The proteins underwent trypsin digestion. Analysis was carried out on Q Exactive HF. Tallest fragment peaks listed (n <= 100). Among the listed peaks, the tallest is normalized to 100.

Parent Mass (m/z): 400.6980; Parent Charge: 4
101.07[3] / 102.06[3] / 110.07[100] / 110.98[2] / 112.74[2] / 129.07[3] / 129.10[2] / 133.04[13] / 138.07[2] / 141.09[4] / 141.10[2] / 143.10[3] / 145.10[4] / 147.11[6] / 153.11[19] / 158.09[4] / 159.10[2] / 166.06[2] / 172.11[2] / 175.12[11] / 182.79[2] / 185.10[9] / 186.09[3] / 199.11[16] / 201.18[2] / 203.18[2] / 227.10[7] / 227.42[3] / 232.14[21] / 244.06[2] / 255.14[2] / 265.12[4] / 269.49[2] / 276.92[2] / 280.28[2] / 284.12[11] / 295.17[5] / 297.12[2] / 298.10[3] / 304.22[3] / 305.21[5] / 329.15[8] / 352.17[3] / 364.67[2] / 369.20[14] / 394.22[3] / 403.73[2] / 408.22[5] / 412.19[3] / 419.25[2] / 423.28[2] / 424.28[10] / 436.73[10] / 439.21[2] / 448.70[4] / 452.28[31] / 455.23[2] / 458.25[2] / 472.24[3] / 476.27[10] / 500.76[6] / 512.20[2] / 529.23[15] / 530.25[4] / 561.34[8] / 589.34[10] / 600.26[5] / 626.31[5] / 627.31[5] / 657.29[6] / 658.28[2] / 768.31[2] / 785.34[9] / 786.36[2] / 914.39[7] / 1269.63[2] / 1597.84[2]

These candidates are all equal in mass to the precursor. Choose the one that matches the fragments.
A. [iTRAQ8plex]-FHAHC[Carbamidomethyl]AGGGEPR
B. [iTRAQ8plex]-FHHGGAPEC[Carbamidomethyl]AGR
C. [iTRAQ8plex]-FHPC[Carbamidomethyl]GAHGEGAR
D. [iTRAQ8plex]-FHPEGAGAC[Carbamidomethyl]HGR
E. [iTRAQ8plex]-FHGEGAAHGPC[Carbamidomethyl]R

Answer: D
Matches among the b and y ions: 4 for A, 5 for B, 6 for C, 19 for D and 4 for E.

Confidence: confident, 99%
Assigned peaks:
* 101.07 = int. GA-CO
* 102.06 = Imm-E
* 110.07 = Imm-H
* 129.07 = int. GA
* 133.04 = Imm-C(cam)
* 158.09 = y1-NH3
* 175.12 = y1
* 185.10 = y3^2
* 186.09 = int. GAG
* 199.11 = int. PE-CO
* 227.10 = int. PE
* 232.14 = y2
* 265.12 = y4^2
* 284.12 = int. PEG
* 295.17 = b2^2
* 298.10 = int. C[Carbamidomethyl]H
* 329.15 = y6^2
* 352.17 = y3-NH3
* 364.67 = y7^2
* 369.20 = y3
* 408.22 = b4^2
* 424.28 = a1
* 436.73 = b5^2
* 448.70 = y9-H2O^2
* 452.28 = b1
* 472.24 = b6^2
* 500.76 = b7^2
* 512.20 = y4-NH3
* 529.23 = y4
* 561.34 = a2
* 589.34 = b2
* 600.26 = y5
* 657.29 = y6
* 768.31 = y8-NH3
* 785.34 = y8
* 914.39 = y9